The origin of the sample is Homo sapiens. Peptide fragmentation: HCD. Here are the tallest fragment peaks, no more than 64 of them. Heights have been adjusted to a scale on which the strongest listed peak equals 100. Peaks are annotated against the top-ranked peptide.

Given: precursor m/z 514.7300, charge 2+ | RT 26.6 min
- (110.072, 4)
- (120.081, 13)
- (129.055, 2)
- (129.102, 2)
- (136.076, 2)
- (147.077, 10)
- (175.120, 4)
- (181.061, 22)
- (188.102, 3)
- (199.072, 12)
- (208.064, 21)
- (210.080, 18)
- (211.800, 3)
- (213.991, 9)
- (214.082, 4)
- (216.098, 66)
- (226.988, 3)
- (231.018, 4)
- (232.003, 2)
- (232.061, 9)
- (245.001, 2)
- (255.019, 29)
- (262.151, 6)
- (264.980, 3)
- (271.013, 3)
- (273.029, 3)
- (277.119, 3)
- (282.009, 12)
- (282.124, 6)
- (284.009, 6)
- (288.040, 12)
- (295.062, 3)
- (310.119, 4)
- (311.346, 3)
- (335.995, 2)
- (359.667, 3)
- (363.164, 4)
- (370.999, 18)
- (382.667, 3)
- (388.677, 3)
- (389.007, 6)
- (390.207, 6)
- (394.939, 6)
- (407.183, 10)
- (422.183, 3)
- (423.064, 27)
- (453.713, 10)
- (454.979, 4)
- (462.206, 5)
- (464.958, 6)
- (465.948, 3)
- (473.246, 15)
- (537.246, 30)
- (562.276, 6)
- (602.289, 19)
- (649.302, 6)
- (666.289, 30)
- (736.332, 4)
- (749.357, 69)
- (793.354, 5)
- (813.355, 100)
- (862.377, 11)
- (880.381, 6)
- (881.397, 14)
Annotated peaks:
  175.120 y1
  262.151 y2
  390.207 y3
  537.246 y4
  666.289 y5
  813.355 y6
  407.183 y6++
  216.098 b2
  363.164 b3
  473.246 y4-CH4SO
  602.289 y5-CH4SO
  749.357 y6-CH4SO
  462.206 y7-H2O++
  199.072 b2-NH3
  188.102 a2
  120.081 imm(F)
Sequences that fit:
  SQFEM[+15.9949]QSR - 90%
Calculated mass: 1027.4393 Da
Error: +6.0 ppm
Intensity explained: 53%
Bond coverage: 6 of 7
Source protein: Cleavage and polyadenylation specificity factor subunit 6 (CPSF6, Q16630)
Organism: Homo sapiens
Observed mass: 1027.445 Da
Order not shown by the fragments: S1-Q2